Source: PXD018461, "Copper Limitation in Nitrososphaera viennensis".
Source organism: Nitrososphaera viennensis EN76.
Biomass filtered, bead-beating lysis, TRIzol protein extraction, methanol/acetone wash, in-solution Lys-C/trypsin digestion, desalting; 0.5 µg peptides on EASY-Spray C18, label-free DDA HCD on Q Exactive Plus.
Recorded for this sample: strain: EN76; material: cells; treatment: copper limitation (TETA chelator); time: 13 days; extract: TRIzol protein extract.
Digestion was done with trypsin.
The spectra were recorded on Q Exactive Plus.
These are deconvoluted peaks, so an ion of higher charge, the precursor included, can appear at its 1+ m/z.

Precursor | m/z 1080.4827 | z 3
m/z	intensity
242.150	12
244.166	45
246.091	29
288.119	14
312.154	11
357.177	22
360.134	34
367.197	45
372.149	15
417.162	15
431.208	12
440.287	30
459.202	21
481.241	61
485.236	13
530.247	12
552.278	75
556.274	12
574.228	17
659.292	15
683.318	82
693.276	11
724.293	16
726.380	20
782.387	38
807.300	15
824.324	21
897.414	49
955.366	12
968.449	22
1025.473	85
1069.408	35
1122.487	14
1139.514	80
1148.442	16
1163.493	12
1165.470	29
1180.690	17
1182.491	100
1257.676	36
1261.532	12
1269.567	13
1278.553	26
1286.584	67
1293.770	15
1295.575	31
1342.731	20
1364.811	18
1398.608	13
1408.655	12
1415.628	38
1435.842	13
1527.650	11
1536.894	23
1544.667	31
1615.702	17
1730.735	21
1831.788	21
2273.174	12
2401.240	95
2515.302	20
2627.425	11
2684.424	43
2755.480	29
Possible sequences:
1. MNNVDSYMNLILTDAEEFNGADVMANYGK, secure, 99%
Chemical formula: C138H211N35O49S3; Calculated mass: 3238.4257 Da; Error: +0.2 ppm; Backbone bonds with an ion: 24 of 28; Source protein: Putative snRNP Sm-like protein (NVIE_004300, A0A060HGZ8); Location: 38-66; Protein's organism: Nitrososphaera viennensis; Measured neutral mass: 3238.426 Da; Residues the ladder does not order: M1-N2, S6-Y7, Y27-K29
Ion assignments: 367.197 -> y3; 481.241 -> y4; 552.278 -> y5; 683.318 -> y6; 782.387 -> y7; 897.414 -> y8; 968.449 -> y9; 1025.473 -> y10; 1139.514 -> y11; 1286.584 -> y12; 1415.628 -> y13; 1544.667 -> y14; 1615.702 -> y15; 1730.735 -> y16; 1831.788 -> y17; 246.091 -> b2; 360.134 -> b3; 459.202 -> b4; 574.228 -> b5; 824.324 -> b7; 955.366 -> b8; 1069.408 -> b9; 1182.491 -> b10; 1295.575 -> b11; 1408.655 -> b12; 1122.487 -> y11-NH3; 1269.567 -> y12-NH3; 1398.608 -> y13-NH3; 1527.650 -> y14-NH3; 807.300 -> b7-NH3; 1165.470 -> b10-NH3; 1278.553 -> b11-NH3; 431.208 -> a4; 288.119 -> int(TDA); 417.162 -> int(TDAE)